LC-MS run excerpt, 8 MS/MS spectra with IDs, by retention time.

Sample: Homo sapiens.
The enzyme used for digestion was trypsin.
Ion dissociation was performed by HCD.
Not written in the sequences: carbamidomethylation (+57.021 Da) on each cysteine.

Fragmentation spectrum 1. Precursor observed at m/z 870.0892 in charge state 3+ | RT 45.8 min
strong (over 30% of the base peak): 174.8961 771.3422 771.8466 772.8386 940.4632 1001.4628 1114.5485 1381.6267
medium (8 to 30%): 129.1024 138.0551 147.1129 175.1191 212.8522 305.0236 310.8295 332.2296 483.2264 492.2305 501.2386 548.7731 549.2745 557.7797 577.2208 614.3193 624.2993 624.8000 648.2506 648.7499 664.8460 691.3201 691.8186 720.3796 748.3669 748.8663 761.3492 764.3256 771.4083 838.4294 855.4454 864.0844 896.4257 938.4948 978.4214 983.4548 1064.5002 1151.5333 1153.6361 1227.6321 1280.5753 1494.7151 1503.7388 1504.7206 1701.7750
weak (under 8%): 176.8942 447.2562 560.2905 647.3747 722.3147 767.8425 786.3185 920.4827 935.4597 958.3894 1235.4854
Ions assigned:
147.1129,y1
332.2296,y3
447.2562,y4
647.3747,y6
935.4597,y8
1064.5002,y9
1151.5333,y10
1280.5753,y11
1381.6267,y12
691.3201,y12++
1494.7151,y13
1001.4628,b10
501.2386,b10++
1114.5485,b11
557.7797,b11++
1227.6321,b12
614.3193,b12++
664.8460,b13++
129.1024,y1-H2O
896.4257,b9-H2O
983.4548,b10-H2O
492.2305,b10-H2O++
548.7731,b11-H2O++
864.0844,prec-H2O+++
549.2745,b11-H2O++ isotope
691.8186,y12++ isotope
Peptide candidates:
1) RPSPSSQSSSLLTESEQCSLDGKK - 0.90

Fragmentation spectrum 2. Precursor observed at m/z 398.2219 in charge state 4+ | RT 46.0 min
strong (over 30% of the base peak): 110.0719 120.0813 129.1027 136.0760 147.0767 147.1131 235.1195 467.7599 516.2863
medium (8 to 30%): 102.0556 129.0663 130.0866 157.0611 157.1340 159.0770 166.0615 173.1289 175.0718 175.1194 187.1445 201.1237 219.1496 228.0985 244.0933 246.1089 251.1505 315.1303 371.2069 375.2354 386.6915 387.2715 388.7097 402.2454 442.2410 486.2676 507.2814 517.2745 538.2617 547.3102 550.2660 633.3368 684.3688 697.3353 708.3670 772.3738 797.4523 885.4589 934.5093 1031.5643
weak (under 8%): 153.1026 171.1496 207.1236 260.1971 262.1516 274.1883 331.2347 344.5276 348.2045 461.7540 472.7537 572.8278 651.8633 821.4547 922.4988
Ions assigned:
147.1131,y1
260.1971,y2
331.2347,y3
547.3102,y5
684.3688,y6
797.4523,y7
934.5093,y8
467.7599,y8++
1031.5643,y9
516.2863,y9++
344.5276,y9+++
572.8278,y10++
651.8633,y12++
201.1237,b2
129.1027,y1-H2O
130.0866,y1-NH3
507.2814,y9-H2O++
173.1289,a2
228.0985,internal SSA-H2O
246.1089,internal SSA
348.2045,internal IPH
102.0556,imm(E)
110.0719,imm(H)
Peptide candidates:
1) LSSSAIPHLHSEALK - 0.99
Apparently also in the isolation window: KQNAPMTLEEFRK/4 at m/z 398.71, with b3 371.2069, b4 442.2410, y5 708.3670, y6 821.4547, y7 922.4988

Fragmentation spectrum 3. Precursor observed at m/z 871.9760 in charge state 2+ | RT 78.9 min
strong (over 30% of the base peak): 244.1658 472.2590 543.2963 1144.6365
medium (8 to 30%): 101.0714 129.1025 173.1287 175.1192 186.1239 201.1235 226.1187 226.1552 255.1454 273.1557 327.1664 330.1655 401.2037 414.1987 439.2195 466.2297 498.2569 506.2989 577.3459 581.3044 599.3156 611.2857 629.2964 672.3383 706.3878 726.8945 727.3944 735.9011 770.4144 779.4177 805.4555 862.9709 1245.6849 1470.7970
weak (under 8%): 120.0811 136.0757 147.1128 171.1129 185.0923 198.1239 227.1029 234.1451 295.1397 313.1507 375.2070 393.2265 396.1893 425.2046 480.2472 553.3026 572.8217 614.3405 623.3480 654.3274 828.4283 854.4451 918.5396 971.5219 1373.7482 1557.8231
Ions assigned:
175.1192,y1
393.2265,y3
577.3459,y5
706.3878,y6
805.4555,y7
918.5396,y8
1144.6365,y10
572.8217,y10++
1245.6849,y11
623.3480,y11++
1373.7482,y12
1470.7970,y13
735.9011,y13++
1557.8231,y14
779.4177,y14++
186.1239,b2
273.1557,b3
599.3156,b6
614.3405,y11-H2O++
726.8945,y13-H2O++
727.3944,y13-NH3++
770.4144,y14-H2O++
255.1454,b3-H2O
581.3044,b6-H2O
862.9709,prec-H2O++
185.0923,internal SP
198.1239,internal PQ-CO
226.1187,internal PQ
227.1029,internal PE
295.1397,internal SPQ-H2O
313.1507,internal SPQ
327.1664,internal PQT
414.1987,internal SPQT
101.0714,imm(Q)
120.0811,imm(F)
Peptide candidates:
1) GKSPQTPELVEALAFR - 0.99

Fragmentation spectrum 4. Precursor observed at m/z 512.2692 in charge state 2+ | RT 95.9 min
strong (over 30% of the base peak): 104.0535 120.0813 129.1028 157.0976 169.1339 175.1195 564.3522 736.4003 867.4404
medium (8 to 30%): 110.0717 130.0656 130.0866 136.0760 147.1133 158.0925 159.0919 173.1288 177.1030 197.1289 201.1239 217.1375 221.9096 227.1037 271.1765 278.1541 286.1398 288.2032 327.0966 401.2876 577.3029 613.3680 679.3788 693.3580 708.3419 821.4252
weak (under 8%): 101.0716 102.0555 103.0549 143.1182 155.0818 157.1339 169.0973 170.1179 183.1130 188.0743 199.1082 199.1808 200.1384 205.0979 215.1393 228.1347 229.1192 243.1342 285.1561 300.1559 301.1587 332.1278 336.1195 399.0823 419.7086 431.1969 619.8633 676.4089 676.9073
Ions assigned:
175.1195,y1
288.2032,y2
401.2876,y3
564.3522,y4
679.3788,y5
736.4003,y6
867.4404,y7
157.0976,b1
158.0925,y1-NH3
271.1765,y2-NH3
129.1028,a1
336.1195,internal GDY
104.0535,imm(M)
136.0760,imm(Y)
Peptide candidates:
1) (+43.01)-LMGDYLLR - 0.99

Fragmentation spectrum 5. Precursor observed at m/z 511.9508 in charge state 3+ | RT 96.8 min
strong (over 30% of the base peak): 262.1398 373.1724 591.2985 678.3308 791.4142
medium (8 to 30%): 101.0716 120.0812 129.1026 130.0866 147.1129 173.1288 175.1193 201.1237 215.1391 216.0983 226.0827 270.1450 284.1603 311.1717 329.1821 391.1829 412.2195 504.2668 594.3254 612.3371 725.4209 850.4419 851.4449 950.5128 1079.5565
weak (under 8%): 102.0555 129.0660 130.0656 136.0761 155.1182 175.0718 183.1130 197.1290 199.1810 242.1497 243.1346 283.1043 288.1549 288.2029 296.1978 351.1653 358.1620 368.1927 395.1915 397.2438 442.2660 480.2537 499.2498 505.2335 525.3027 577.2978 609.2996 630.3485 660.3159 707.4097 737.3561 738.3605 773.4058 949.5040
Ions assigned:
147.1129,y1
262.1398,y2
391.1829,y3
504.2668,y4
591.2985,y5
678.3308,y6
791.4142,y7
201.1237,b2
329.1821,b3
442.2660,b4
630.3485,b6
129.1026,y1-H2O
130.0866,y1-NH3
373.1724,y3-H2O
660.3159,y6-H2O
773.4058,y7-H2O
594.3254,y11-H2O++
183.1130,b2-H2O
311.1717,b3-H2O
525.3027,b5-H2O
612.3371,b6-H2O
725.4209,b7-H2O
173.1288,a2
175.0718,internal SS
197.1290,internal LT-H2O
215.1391,internal LT
216.0983,internal SQ
242.1497,internal QL
243.1346,internal IE
270.1450,internal LSS-H2O
288.1549,internal LSS
358.1620,internal IED
101.0716,imm(Q)
102.0555,imm(E)
Peptide candidates:
1) LSQLTSLLSSIEDK - 0.99

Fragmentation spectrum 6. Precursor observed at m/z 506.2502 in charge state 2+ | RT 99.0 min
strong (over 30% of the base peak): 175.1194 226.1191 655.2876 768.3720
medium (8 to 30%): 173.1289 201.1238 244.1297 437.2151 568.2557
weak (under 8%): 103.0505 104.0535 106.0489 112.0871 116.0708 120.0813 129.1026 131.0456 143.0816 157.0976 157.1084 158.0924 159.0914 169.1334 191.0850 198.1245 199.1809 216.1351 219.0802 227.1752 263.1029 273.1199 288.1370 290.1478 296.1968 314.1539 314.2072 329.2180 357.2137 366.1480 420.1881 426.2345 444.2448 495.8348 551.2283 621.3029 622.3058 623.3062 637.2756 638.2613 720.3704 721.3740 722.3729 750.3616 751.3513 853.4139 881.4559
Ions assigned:
175.1194,y1
290.1478,y2
437.2151,y3
568.2557,y4
655.2876,y5
768.3720,y6
881.4559,y7
131.0456,b1
244.1297,b2
357.2137,b3
444.2448,b4
157.1084,y1-H2O
158.0924,y1-NH3
273.1199,y2-NH3
420.1881,y3-NH3
551.2283,y4-NH3
637.2756,y5-H2O
638.2613,y5-NH3
750.3616,y6-H2O
751.3513,y6-NH3
226.1191,b2-H2O
426.2345,b4-H2O
103.0505,a1
216.1351,a2
329.2180,a3
173.1289,internal IS-CO
191.0850,internal SM-CO
199.1809,internal II-CO
201.1238,internal IS
219.0802,internal SM
227.1752,internal II
263.1029,internal FD
296.1968,internal IIS-H2O
314.2072,internal IIS
366.1480,internal SMF
104.0535,imm(M)
112.0871,imm(R-NH3)
120.0813,imm(F)
Peptide candidates:
1) (+43.01)-SIISMFDR - 0.99

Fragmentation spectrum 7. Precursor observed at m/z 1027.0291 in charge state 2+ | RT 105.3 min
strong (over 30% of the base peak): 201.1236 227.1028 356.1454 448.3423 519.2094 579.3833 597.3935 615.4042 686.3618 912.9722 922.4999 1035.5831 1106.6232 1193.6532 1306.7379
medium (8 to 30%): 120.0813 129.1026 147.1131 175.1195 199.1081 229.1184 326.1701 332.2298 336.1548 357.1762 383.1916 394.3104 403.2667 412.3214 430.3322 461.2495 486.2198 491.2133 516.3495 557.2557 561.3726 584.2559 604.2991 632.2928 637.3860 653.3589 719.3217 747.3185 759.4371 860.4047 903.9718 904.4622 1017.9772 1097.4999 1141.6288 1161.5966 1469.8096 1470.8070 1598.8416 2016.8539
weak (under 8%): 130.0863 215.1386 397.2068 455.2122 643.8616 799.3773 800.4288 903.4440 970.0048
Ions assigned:
147.1131,y1
332.2298,y3
403.2667,y4
516.3495,y5
759.4371,y7
922.4999,y8
1035.5831,y9
1106.6232,y10
1193.6532,y11
1306.7379,y12
1469.8096,y13
1598.8416,y14
912.9722,y16++
229.1184,b2
326.1701,b3
455.2122,b4
584.2559,b5
747.3185,b6
860.4047,b7
129.1026,y1-H2O
130.0863,y1-NH3
903.9718,y16-H2O++
904.4622,y16-NH3++
201.1236,a2
719.3217,a6
199.1081,internal PE-CO
227.1028,internal PE
356.1454,internal PEE
357.1762,internal NEI
519.2094,internal PEEY
632.2928,internal PEEYL
1470.8070,y13 isotope
Peptide candidates:
1) DLPEEYLSAIYNEIAGKK - 0.99

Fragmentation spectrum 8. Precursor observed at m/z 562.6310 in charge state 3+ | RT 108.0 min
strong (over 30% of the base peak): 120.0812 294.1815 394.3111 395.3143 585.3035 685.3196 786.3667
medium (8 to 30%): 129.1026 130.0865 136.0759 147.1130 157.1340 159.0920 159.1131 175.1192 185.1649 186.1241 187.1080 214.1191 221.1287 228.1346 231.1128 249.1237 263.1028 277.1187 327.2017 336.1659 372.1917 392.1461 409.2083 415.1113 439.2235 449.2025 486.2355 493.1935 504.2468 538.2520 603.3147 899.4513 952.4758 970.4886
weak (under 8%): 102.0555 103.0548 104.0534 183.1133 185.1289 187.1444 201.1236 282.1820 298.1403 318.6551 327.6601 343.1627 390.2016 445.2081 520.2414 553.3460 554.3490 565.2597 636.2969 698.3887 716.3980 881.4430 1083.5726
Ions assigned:
147.1130,y1
294.1815,y2
409.2083,y3
538.2520,y4
685.3196,y5
343.1627,y5++
786.3667,y6
899.4513,y7
970.4886,y8
1083.5726,y9
277.1187,b2
390.2016,b3
504.2468,b4
603.3147,b5
716.3980,b6
129.1026,y1-H2O
130.0865,y1-NH3
520.2414,y4-H2O
881.4430,y7-H2O
952.4758,y8-H2O
372.1917,b3-H2O
486.2355,b4-H2O
585.3035,b5-H2O
698.3887,b6-H2O
102.0555,a1
249.1237,a2
157.1340,internal LA-CO
185.1289,internal LA
186.1241,internal NV-CO
214.1191,internal NV
228.1346,internal LN
263.1028,internal DF
327.2017,internal LNV
392.1461,internal FED
493.1935,internal TFED
120.0812,imm(F)
Peptide candidates:
1) EFLNVLALTFEDFK - 0.99